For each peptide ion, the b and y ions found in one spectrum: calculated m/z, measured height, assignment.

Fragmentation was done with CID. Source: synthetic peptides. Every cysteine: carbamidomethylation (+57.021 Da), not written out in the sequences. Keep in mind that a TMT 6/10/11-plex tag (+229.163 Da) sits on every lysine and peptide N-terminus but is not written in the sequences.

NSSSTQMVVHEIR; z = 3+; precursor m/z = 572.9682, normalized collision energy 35
175.119,6% y1+
277.656,16% y4++
288.203,42% y2+
327.190,16% y5++
344.213,26% b1+
376.724,14% y6++
417.246,36% y3+
431.245,5% b2+
442.245,12% y7++
506.274,12% y8++
518.277,17% b3+
554.305,88% y4+
556.798,17% y9++
605.309,22% b4+
643.830,6% y11++
650.829,27% b10++
653.373,100% y5+
687.346,5% y12++
706.357,23% b5+
715.351,89% b11++
752.441,47% y6+
771.893,21% b12++
834.415,61% b6+
883.482,38% y7+
965.456,24% b7+
1011.540,3% y8+
1064.524,9% b8+
1163.593,9% b9+

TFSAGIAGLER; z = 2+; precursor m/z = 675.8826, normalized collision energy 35
304.162,6% y2+
331.218,41% b1+
417.246,2% y3+
474.267,18% y4+
478.286,36% b2+
510.777,3% y10++
545.304,29% y5+
565.318,35% b3+
636.355,34% b4+
658.388,15% y6+
693.377,69% b5+
715.410,48% y7+
786.447,40% y8+
806.461,80% b6+
873.479,79% y9+
877.498,65% b7+
934.520,62% b8+
1020.547,100% y10+
1047.604,37% b9+
1176.646,74% b10+

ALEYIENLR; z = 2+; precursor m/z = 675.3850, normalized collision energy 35
288.203,7% y2+
301.207,37% b1+
402.246,70% y3+
414.291,49% b2+
531.289,12% y4+
543.334,90% b3+
644.373,24% y5+
706.397,68% b4+
807.436,72% y6+
819.481,63% b5+
936.479,53% y7+
948.524,100% b6+
1049.563,60% y8+
1062.567,48% b7+
1175.651,34% b8+

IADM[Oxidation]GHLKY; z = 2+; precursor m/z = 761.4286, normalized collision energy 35
343.254,15% b1+
414.291,10% b2+
497.273,2% y6++
529.318,100% b3+
539.339,22% y2+
554.787,2% y7++
590.305,5% y8++
652.423,20% y3+
670.892,97% b8++
676.354,10% b4+
733.375,8% b5+
789.482,9% y4+
846.503,12% y5+
870.434,10% b6+
983.518,11% b7+
993.539,50% y6+
1108.566,9% y7+
1179.603,15% y8+

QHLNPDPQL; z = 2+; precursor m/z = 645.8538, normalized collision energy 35
260.160,2% y2+
357.213,57% y3+
358.229,14% b1+
361.711,4% b4++
410.237,1% b5++
467.751,17% b6++
472.240,2% y4+
495.288,5% b2+
516.277,6% b7++
569.293,33% y5+
580.307,61% b8++
608.372,16% b3+
683.336,9% y6+
722.415,56% b4+
796.420,2% y7+
819.467,3% b5+
933.479,3% y8+
934.494,100% b6+
1031.547,1% b7+

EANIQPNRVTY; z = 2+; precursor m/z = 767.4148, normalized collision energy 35
283.129,4% y2+
326.674,1% y5++
359.213,26% b1+
430.250,13% b2+
495.772,1% y8++
538.298,11% y4+
544.293,35% b3+
552.793,13% y9++
576.820,47% b8++
588.312,1% y10++
626.354,24% b9++
652.341,3% y5+
657.377,37% b4+
676.878,95% b10++
749.394,76% y6+
785.435,100% b5+
877.453,21% y7+
882.488,2% b6+
990.537,14% y8+
996.531,9% b7+
1104.580,20% y9+
1152.632,1% b8+
1175.617,36% y10+
1251.701,2% b9+

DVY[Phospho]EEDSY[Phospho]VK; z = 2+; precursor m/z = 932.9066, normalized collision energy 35
345.197,26% b1+
376.276,47% y1+
444.266,12% b2+
460.720,14% y5++
475.344,17% y2+
687.295,12% b3+
718.374,10% y3+
805.406,100% y4+
816.338,24% b4+
920.433,10% y5+
945.380,17% b5+
1049.475,5% y6+
1060.407,94% b6+
1147.439,5% b7+
1178.518,4% y7+
1390.469,4% b8+
1421.548,10% y8+
1489.537,29% b9+
1520.616,16% y9+

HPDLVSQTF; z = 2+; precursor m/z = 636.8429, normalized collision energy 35
267.134,8% y2+
346.700,8% b4++
367.229,10% b1+
395.193,1% y3+
396.234,12% b5++
439.750,8% b6++
464.282,13% b2+
482.225,8% y4+
503.780,27% b7++
554.303,100% b8++
579.309,6% b3+
581.293,3% y5+
692.393,9% b4+
694.377,3% y6+
791.461,56% b5+
878.493,13% b6+
906.457,9% y8+
1006.552,15% b7+

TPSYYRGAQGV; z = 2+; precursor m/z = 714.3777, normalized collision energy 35
303.166,14% y3+
331.218,30% b1+
499.269,12% b6++
515.303,3% b3+
527.780,2% b7++
549.272,4% y10++
563.298,3% b8++
587.326,2% y6+
627.327,9% b9++
655.838,9% b10++
678.366,9% b4+
750.389,4% y7+
841.429,8% b5+
913.453,4% y8+
997.530,2% b6+
1000.485,4% y9+
1097.537,100% y10+
1253.648,2% b9+

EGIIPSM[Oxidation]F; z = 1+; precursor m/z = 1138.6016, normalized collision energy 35
359.213,5% b1+
416.234,12% b2+
497.206,6% y4+
529.318,39% b3+
610.291,3% y5+
642.402,100% b4+
739.455,2% b5+
826.487,7% b6+
973.523,12% b7+

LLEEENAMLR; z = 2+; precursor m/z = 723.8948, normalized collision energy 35
288.203,5% y2+
343.254,72% b1+
419.243,5% y3+
456.338,49% b2+
490.281,16% y4+
496.229,2% y8++
552.771,1% y9++
585.381,78% b3+
604.324,76% y5+
714.424,73% b4+
733.366,43% y6+
843.466,62% b5+
862.409,64% y7+
957.509,26% b6+
991.451,69% y8+
1028.546,56% b7+
1104.535,100% y9+
1159.587,54% b8+
1272.671,41% b9+

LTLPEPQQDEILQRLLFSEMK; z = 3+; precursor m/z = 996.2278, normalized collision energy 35
343.254,6% b1+
376.276,5% y1+
444.302,12% b2+
507.316,9% y2+
557.386,17% b3+
636.359,2% y3+
690.897,1% y9++
723.391,8% y4+
747.439,3% y10++
783.481,18% b5+
803.981,9% y11++
868.503,37% y12++
870.459,10% y5+
926.016,1% y13++
946.028,5% b14++
983.543,5% y6+
1002.570,1% b15++
1008.593,2% b7+
1059.112,9% b16++
1096.627,6% y7+
1102.601,37% y16++
1132.646,6% b17++
1136.651,3% b8+
1167.122,5% y17++
1176.162,2% b18++
1215.649,100% y18++
1240.684,13% b19++
1251.678,10% b9+
1252.729,4% y8+
1272.191,16% y19++
1306.204,7% b20++
1322.714,34% y20++
1380.721,6% b10+
1493.805,3% b11+
1606.889,3% b12+
1735.998,2% y12+